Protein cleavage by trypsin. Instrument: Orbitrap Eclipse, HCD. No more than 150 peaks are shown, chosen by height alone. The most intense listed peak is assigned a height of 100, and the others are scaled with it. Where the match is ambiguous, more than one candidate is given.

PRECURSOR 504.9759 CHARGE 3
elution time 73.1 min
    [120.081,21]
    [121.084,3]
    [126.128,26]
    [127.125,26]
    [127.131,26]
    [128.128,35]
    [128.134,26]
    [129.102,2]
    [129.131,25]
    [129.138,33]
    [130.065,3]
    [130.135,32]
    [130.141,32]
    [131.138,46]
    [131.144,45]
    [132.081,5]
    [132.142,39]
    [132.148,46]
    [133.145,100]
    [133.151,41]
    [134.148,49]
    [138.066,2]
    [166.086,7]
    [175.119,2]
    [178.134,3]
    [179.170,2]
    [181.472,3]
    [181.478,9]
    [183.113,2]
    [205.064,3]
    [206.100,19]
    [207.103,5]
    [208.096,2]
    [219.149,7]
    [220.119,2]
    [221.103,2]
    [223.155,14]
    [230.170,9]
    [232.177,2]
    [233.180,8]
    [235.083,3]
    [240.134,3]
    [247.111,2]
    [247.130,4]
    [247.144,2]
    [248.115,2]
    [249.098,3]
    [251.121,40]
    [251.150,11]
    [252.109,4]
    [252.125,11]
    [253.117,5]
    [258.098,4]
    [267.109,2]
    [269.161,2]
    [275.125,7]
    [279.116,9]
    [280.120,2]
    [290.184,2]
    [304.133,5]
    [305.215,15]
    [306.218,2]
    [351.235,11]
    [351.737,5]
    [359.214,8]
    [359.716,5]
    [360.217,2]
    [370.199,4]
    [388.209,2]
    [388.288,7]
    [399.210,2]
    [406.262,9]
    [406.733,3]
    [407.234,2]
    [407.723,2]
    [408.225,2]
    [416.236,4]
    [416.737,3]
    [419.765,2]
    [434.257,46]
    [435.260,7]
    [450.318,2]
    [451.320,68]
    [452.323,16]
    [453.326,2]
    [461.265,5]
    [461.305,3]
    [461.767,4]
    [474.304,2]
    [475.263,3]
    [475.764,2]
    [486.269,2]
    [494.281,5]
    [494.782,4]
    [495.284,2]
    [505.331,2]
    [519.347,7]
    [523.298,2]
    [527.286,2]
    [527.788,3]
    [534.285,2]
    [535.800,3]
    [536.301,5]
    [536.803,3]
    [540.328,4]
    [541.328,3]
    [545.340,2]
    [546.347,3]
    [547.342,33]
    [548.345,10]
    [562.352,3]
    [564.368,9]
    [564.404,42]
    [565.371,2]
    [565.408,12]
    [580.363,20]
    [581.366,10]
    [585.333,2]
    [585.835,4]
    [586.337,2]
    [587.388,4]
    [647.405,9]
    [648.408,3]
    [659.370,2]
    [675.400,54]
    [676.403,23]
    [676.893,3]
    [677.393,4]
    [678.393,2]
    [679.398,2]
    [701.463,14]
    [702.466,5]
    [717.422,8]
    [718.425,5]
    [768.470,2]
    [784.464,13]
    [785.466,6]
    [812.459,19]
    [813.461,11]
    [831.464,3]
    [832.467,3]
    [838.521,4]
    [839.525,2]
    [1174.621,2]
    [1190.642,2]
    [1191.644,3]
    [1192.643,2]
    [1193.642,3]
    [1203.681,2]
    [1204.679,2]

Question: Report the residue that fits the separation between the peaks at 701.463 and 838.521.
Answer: Delta = 137.058; match: histidine (H) (residue mass 137.059).

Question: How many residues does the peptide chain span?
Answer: Peptide length = 7 residues.

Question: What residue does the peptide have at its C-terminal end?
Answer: Lysine (K).

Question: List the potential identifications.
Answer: [+304.2071]-EIQHHLK[+304.2071], probability 95%

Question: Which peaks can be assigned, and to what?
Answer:
451.32: y1
564.40: y2
701.46: y3
351.24: y3(2+)
838.52: y4
419.77: y4(2+)
434.26: b1
547.34: b2
675.40: b3
812.46: b4
406.73: b4(2+)
475.26: b5(2+)
406.26: a1
519.35: a2
647.41: a3
784.46: a4
223.16: int(HL-CO)
247.13: int(HH-CO)
251.15: int(HL)
275.13: int(HH)
388.21: int(HHL)
305.22: tag ion
126.13: reporter ion
127.13: reporter ion
127.13: reporter ion
128.13: reporter ion
128.13: reporter ion
129.13: reporter ion
129.14: reporter ion
130.14: reporter ion
130.14: reporter ion
131.14: reporter ion
131.14: reporter ion
132.14: reporter ion
132.15: reporter ion
133.15: reporter ion
133.15: reporter ion
134.15: reporter ion
306.22: tag ion 13C
351.74: y3(2+) 13C
407.23: b4(2+) 13C
435.26: b1 13C
452.32: y1 13C
453.33: y1 13C2
475.76: b5(2+) 13C
548.35: b2 13C
565.41: y2 13C
648.41: a3 13C
676.40: b3 13C
702.47: y3 13C
785.47: a4 13C
813.46: b4 13C
839.53: y4 13C